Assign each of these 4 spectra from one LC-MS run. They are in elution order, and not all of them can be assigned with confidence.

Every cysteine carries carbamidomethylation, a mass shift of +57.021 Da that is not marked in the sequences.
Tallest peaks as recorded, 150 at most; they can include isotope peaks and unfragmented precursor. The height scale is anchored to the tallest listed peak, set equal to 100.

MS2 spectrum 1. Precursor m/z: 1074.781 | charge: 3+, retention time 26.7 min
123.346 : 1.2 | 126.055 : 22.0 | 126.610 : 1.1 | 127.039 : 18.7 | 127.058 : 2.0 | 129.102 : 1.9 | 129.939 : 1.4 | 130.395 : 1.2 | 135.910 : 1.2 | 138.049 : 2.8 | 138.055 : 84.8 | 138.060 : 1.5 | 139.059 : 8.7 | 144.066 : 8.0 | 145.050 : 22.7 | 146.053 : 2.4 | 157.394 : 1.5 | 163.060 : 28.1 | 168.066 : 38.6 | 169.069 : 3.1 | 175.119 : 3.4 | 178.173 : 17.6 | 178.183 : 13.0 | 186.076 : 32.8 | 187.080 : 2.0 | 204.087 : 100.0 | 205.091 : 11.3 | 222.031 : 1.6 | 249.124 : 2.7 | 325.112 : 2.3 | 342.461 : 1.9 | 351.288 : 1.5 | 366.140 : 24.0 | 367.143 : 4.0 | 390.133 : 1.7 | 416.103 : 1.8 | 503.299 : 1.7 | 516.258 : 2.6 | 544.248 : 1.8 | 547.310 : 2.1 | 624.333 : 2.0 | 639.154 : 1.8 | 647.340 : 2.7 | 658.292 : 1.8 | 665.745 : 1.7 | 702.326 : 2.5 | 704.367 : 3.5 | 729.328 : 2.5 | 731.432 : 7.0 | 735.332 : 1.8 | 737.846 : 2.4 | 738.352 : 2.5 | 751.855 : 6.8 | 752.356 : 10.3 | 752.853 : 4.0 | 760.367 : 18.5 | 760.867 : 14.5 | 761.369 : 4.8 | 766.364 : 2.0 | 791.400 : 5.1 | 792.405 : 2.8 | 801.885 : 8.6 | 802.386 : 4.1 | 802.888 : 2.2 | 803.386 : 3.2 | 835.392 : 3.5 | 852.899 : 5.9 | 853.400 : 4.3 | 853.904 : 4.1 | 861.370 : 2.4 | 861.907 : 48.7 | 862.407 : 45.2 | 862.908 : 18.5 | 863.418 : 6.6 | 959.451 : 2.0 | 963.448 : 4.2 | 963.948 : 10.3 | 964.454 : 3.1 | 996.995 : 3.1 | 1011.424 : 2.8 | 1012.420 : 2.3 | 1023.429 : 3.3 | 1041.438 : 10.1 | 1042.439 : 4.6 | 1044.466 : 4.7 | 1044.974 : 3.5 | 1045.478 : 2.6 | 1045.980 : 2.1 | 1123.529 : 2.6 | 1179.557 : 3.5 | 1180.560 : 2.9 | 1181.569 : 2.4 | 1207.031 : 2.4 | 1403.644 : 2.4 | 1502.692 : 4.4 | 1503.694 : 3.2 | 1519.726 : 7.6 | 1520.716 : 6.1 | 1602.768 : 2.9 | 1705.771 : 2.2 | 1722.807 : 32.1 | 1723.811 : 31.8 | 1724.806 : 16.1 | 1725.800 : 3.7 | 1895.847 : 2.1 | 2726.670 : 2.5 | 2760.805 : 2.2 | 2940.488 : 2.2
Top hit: TFASHN(+1702.58)ASGGSSAGLR - 0.90
Matched peaks:
  138.055 ox HexNAc fragment
  139.059 ox HexNAc fragment+i
  144.066 ox HexNAc fragment
  168.066 ox HexNAc-2H2O
  169.069 ox HexNAc-2H2O+i
  175.119 y1
  186.076 ox HexNAc-H2O
  187.080 ox HexNAc-H2O+i
  204.087 ox HexNAc
  205.091 ox HexNAc+i
  249.124 b2
  366.140 ox HexHexNAc
  367.143 ox HexHexNAc+i
  503.299 y5
  516.258 a5
  544.248 b5
  647.340 y7
  658.292 b6
  704.367 y8
  729.328 b7
  760.367 Y0²⁺
  760.867 Y0²⁺+i
  761.369 Y0²⁺+2i
  791.400 y9
  792.405 y9+i
  861.907 Y1²⁺
  862.407 Y1²⁺+i
  862.908 Y1²⁺+2i
  959.451 y11-NH3
  963.448 Y2²⁺
  1044.466 Y3²⁺
  1044.974 Y3²⁺+i
  1045.478 Y3²⁺+2i
  1045.980 Y3²⁺+3i
  1519.726 Y0
  1722.807 Y1
  1723.811 Y1+i
  1724.806 Y1+2i
  1725.800 Y1+3i

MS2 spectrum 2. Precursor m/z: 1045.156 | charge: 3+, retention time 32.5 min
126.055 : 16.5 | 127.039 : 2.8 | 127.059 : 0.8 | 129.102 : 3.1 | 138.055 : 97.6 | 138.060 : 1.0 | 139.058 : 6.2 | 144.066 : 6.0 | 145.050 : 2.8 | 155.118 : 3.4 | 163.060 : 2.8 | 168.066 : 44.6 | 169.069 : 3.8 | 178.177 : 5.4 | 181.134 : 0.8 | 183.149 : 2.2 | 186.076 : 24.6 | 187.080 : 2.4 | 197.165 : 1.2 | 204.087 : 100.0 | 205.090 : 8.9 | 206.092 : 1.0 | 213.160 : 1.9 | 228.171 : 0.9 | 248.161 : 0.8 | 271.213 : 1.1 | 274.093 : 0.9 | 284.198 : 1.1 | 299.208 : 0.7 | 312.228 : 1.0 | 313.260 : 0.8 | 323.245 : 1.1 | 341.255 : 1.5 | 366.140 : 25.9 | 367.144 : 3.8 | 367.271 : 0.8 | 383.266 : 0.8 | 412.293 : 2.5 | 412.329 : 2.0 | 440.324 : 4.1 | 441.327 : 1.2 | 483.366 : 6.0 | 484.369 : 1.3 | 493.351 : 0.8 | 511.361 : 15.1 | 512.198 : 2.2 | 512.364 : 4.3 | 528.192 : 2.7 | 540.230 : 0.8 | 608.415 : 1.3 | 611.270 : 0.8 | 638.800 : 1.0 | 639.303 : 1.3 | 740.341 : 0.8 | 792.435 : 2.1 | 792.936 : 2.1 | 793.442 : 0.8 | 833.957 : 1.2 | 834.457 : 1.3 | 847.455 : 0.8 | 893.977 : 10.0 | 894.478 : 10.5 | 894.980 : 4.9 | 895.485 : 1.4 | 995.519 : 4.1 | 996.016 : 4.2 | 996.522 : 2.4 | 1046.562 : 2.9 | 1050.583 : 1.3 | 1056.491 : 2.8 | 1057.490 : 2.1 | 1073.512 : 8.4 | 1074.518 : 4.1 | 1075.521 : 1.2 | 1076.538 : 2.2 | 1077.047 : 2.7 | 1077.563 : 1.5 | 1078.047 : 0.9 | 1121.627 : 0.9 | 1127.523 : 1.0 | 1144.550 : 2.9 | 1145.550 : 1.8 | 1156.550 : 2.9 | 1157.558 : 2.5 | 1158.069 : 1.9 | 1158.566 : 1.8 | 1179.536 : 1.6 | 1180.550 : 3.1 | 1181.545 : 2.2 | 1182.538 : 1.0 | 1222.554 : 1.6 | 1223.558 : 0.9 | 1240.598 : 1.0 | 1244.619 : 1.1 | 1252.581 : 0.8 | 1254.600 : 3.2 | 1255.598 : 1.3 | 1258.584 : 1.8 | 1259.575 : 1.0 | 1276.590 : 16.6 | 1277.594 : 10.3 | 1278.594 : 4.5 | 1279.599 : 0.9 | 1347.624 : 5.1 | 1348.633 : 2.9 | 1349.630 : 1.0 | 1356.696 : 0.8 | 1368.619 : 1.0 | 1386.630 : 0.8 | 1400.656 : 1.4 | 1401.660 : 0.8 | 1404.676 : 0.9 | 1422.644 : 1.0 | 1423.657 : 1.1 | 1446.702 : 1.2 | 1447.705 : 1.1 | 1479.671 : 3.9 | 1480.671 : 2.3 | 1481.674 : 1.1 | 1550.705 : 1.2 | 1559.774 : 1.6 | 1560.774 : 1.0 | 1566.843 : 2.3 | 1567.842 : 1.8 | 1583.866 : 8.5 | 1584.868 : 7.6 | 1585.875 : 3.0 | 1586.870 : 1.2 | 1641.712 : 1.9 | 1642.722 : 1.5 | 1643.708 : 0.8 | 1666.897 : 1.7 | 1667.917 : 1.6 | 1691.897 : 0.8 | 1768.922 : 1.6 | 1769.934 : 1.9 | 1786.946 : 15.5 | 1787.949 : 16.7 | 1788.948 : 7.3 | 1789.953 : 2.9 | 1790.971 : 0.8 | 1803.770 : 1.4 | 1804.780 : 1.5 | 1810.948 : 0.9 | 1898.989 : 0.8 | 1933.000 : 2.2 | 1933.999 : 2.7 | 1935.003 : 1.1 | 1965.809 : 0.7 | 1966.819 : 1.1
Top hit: KVLVAPPSEEANTTK with an N-glycan of about 1550 Da, composition not settled - 0.90
Matched peaks:
  129.102 y1-H2O
  138.055 ox HexNAc fragment
  139.058 ox HexNAc fragment+i
  144.066 ox HexNAc fragment
  168.066 ox HexNAc-2H2O
  169.069 ox HexNAc-2H2O+i
  186.076 ox HexNAc-H2O
  187.080 ox HexNAc-H2O+i
  204.087 ox HexNAc
  205.090 ox HexNAc+i
  206.092 ox HexNAc+2i
  213.160 int VL
  284.198 int LVA
  312.228 int VLV
  323.245 b3-H2O
  341.255 b3
  366.140 ox HexHexNAc
  367.144 ox HexHexNAc+i
  383.266 int VLVA
  412.329 a4
  440.324 b4
  441.327 b4+i
  483.366 a5
  484.369 a5+i
  511.361 b5
  512.198 ox HexHexNAcFuc
  512.364 b5+i
  528.192 ox Hex2HexNAc
  540.230 int PPSEE
  608.415 b6
  611.270 int PPSEEA
  792.435 Y0²⁺
  792.936 Y0²⁺+i
  793.442 Y0²⁺+2i
  893.977 Y1²⁺
  894.478 Y1²⁺+i
  894.980 Y1²⁺+2i
  895.485 Y1²⁺+3i
  995.519 Y2²⁺
  996.016 Y2²⁺+i
  996.522 Y2²⁺+2i
  1050.583 b10
  1056.491 y10-NH3
  1057.490 y10-NH3+i
  1073.512 y10
  1074.518 y10+i
  1075.521 y10+2i
  1076.538 Y3²⁺
  1077.047 Y3²⁺+i
  1144.550 y11
  1145.550 y11+i
  1583.866 Y0
  1584.868 Y0+i
  1585.875 Y0+2i
  1586.870 Y0+3i
  1786.946 Y1
  1787.949 Y1+i
  1788.948 Y1+2i
  1789.953 Y1+3i
  1933.000 Y1+Fuc
  1933.999 Y1+Fuc+i
  1935.003 Y1+Fuc+2i

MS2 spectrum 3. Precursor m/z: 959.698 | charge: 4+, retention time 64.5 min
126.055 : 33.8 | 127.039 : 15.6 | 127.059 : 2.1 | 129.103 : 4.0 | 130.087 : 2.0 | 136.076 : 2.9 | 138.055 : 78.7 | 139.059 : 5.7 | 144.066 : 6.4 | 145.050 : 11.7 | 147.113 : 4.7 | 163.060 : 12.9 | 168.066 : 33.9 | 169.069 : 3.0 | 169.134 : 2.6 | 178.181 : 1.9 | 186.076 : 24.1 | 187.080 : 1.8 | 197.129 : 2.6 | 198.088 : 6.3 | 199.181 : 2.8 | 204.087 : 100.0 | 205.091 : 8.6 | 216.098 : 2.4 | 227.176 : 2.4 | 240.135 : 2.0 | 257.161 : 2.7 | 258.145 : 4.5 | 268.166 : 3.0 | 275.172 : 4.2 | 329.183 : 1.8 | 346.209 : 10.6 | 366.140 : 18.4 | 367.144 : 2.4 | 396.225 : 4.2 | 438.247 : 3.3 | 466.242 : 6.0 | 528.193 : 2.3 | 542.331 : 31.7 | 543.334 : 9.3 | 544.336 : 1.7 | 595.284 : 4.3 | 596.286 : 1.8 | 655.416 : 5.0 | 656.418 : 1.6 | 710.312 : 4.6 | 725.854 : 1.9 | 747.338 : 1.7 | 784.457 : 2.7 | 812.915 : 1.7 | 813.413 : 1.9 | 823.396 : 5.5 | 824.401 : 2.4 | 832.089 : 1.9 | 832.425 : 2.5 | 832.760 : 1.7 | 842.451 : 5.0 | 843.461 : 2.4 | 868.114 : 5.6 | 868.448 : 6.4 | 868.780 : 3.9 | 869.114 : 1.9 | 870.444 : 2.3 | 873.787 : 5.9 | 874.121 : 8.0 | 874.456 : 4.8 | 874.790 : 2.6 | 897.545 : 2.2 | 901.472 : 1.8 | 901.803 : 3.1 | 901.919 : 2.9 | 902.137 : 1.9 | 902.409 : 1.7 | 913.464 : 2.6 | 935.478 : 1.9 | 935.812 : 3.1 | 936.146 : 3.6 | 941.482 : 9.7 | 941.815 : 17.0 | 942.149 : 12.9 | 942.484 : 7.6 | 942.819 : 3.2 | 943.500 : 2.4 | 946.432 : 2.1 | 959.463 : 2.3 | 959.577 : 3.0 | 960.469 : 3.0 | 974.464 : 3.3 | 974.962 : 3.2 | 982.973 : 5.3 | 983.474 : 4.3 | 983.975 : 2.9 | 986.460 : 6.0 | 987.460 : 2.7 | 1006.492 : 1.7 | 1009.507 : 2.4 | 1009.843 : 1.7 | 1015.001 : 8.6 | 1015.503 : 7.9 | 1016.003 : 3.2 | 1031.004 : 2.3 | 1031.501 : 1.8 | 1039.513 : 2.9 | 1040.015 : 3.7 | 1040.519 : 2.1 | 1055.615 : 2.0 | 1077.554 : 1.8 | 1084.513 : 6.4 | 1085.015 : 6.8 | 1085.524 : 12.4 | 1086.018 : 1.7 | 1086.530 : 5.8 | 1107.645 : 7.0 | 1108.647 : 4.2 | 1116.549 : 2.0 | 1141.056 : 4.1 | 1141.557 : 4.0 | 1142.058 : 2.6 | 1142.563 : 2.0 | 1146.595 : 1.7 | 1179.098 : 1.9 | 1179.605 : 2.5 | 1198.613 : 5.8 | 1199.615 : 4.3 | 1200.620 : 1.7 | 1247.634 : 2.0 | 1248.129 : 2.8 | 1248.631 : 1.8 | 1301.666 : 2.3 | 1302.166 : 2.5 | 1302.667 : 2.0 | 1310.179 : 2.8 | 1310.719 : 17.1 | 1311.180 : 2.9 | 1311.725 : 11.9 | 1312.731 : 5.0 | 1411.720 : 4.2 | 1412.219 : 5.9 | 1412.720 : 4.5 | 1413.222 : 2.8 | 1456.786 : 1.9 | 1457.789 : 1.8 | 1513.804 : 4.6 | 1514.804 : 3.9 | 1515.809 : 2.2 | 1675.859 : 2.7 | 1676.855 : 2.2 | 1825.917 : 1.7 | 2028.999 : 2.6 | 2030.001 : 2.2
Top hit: GSALHEDIYVLHDN(+1216.42)GTLEIPVAQK - 0.90
Matched peaks:
  129.103 y1-H2O
  130.087 y1-NH3
  136.076 immonium Y
  138.055 ox HexNAc fragment
  139.059 ox HexNAc fragment+i
  144.066 ox HexNAc fragment
  147.113 y1
  168.066 ox HexNAc-2H2O
  169.069 ox HexNAc-2H2O+i
  169.134 int PV-CO
  186.076 ox HexNAc-H2O
  187.080 ox HexNAc-H2O+i
  197.129 int PV
  198.088 b3-H2O
  204.087 ox HexNAc
  205.091 ox HexNAc+i
  216.098 b3
  257.161 y2-H2O
  258.145 y2-NH3
  268.166 int PVA
  275.172 y2
  329.183 b4
  346.209 y3
  366.140 ox HexHexNAc
  367.144 ox HexHexNAc+i
  396.225 int PVAQ
  438.247 a5
  466.242 b5
  528.193 ox Hex2HexNAc
  542.331 y5
  543.334 y5+i
  544.336 y5+2i
  595.284 b6
  596.286 b6+i
  655.416 y6
  656.418 y6+i
  710.312 b7
  725.854 b13²⁺
  784.457 y7
  823.396 b8
  824.401 b8+i
  873.787 Y0³⁺
  874.121 Y0³⁺+i
  874.456 Y0³⁺+2i
  874.790 Y0³⁺+3i
  897.545 y8
  941.482 Y1³⁺
  941.815 Y1³⁺+i
  942.149 Y1³⁺+2i
  942.484 Y1³⁺+3i
  974.464 b18-NH3²⁺
  974.962 b18-NH3²⁺+i
  982.973 b18²⁺
  983.474 b18²⁺+i
  983.975 b18²⁺+2i
  986.460 b9
  987.460 b9+i
  1031.004 b19-NH3²⁺
  1031.501 b19-NH3²⁺+i
  1039.513 b19²⁺
  1040.015 b19²⁺+i
  1040.519 b19²⁺+2i
  1055.615 y10
  1077.554 y19²⁺
  1085.524 b10
  1086.530 b10+i
  1198.613 b11
  1199.615 b11+i
  1200.620 b11+2i
  1310.179 Y0²⁺
  1411.720 Y1²⁺
  1412.219 Y1²⁺+i
  1412.720 Y1²⁺+2i
  1413.222 Y1²⁺+3i

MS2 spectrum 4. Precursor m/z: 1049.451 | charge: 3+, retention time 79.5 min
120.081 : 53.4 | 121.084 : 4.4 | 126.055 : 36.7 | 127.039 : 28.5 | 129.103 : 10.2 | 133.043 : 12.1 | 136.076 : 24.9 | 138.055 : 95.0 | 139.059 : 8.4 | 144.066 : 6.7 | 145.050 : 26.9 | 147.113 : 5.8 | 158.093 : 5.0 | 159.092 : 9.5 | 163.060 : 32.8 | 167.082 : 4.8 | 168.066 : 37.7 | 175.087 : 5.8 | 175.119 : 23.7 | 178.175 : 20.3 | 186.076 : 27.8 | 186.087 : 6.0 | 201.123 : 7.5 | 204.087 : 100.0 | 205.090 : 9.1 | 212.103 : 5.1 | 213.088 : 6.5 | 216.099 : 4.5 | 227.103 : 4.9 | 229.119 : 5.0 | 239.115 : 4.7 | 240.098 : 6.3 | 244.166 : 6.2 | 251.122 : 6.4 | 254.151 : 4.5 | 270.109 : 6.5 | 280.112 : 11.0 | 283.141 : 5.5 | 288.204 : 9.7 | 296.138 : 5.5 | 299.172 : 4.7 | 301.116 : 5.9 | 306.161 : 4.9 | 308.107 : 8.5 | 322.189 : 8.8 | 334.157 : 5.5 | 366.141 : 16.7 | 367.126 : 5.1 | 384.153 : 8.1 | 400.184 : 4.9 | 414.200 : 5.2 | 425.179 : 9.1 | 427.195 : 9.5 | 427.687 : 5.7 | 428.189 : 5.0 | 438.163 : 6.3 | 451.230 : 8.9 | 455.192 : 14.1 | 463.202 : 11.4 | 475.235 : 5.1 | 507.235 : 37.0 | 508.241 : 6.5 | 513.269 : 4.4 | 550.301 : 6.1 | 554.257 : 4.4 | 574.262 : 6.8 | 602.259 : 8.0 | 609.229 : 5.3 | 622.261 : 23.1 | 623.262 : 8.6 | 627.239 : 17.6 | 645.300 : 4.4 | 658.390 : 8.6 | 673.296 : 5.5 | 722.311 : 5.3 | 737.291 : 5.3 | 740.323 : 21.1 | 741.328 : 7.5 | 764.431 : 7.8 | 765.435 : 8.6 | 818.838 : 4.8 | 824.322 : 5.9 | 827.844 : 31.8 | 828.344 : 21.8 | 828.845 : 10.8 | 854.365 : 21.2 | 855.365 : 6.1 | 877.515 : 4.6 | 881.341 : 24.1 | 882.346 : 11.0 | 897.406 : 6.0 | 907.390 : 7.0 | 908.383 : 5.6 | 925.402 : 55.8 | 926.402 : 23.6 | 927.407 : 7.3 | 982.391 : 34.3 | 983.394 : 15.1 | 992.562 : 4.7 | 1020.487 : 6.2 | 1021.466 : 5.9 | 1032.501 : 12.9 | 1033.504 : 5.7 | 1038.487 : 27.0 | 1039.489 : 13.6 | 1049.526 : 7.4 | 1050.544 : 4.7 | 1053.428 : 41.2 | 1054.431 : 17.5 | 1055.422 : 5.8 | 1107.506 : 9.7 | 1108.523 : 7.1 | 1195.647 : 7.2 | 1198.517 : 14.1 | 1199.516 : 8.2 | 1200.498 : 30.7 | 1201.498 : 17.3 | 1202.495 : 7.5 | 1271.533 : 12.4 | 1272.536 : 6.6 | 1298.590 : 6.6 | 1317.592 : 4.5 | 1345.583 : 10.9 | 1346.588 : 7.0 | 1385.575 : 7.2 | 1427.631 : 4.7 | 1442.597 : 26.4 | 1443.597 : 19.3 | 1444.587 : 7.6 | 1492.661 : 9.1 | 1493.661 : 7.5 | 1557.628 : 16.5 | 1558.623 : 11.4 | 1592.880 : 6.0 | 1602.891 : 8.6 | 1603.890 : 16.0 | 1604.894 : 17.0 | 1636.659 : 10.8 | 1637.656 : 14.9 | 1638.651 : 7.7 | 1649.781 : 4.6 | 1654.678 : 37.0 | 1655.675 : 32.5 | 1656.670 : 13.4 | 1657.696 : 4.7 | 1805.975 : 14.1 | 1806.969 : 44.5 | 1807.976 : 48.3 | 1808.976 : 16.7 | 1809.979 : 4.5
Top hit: none found

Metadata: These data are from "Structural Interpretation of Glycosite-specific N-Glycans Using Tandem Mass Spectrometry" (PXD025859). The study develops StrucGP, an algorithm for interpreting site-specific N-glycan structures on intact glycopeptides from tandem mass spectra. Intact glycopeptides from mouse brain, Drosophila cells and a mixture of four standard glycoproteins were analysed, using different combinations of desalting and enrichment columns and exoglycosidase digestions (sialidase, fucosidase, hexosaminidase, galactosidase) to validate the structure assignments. Recorded for this sample: organism: Mus musculus; material: brain; treatment: hexosaminidase. The peptides result from digestion with trypsin. Mass spectrometer: Orbitrap Fusion Lumos. Fragmentation method: HCD.